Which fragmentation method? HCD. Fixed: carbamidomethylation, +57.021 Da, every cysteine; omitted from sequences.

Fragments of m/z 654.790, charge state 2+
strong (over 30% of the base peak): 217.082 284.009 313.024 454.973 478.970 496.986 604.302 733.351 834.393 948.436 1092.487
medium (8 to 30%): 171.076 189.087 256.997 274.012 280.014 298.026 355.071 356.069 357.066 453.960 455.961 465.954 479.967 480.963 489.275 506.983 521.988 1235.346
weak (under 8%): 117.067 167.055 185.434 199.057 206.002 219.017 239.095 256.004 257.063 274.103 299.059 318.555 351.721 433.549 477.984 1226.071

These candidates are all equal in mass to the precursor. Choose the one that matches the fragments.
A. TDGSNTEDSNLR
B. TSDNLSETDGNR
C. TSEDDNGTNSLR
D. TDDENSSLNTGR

A, sequence TDGSNTEDSNLR.

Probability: 0.90
Fragment ions: 834.393 (y7); 733.351 (y6); 604.302 (y5); 217.082 (b2); 1092.487 (y10); 948.436 (y8); 489.275 (y4); 189.087 (a2); 274.103 (b3)